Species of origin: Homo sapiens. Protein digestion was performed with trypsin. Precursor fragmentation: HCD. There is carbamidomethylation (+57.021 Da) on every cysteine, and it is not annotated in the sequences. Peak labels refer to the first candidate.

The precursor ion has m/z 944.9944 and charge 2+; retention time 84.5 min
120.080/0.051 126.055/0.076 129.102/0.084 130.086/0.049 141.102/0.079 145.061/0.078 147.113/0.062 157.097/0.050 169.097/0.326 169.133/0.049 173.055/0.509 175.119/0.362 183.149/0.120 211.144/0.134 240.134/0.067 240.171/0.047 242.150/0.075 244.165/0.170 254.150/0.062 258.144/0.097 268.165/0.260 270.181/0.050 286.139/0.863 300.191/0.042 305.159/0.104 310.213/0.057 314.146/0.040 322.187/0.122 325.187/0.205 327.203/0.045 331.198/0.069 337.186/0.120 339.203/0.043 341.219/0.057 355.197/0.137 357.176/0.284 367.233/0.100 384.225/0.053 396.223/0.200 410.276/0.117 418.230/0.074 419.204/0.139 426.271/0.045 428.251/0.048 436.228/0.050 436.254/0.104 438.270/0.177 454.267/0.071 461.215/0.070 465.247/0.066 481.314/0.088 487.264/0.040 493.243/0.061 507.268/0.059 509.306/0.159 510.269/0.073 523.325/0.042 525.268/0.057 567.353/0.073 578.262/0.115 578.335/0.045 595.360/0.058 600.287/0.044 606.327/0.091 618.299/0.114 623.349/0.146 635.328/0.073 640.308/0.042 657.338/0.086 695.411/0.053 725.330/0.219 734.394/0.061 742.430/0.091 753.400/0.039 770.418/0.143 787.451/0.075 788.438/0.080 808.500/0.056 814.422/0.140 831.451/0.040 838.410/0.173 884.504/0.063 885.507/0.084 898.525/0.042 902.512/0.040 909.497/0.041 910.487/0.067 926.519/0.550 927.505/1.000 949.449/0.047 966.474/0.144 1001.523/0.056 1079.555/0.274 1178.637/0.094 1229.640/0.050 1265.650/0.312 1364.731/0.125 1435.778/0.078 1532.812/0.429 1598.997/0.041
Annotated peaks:
120.080	imm(F)
129.102	y1-H2O+
130.086	y1-NH3+
145.061	a1+
147.113	y1+
173.055	b1+
240.134	int APA
244.165	y2+
258.144	a2+
268.165	int PAV
286.139	b2+
300.191	int SVL
331.198	y3+
339.203	int APAV
341.219	int VLQ
355.197	int PAVS
357.176	b3+
418.230	y4+
428.251	int SVLQ
454.267	int PAVSV
525.268	b5+
567.353	int PAVSVL
578.262	y5+
606.327	b6-H2O+
725.330	y6+
838.410	y7+
949.449	y8-NH3+
966.474	y8+
1079.555	y9+
1178.637	y10+
1265.650	y11+
1364.731	y12+
1435.778	y13+
1532.812	y14+
Plausible peptides:
- [+43.0058]-ELAPAVSVLQLFCSSPK (confidence 0.99)
Modifications: carbamylation on the N-terminus; Calculated mass: 1887.9764 Da; Error: -1.2 ppm; Intensity explained: 43%; Backbone bonds with an ion: 16 of 16; Observed mass: 1887.974 Da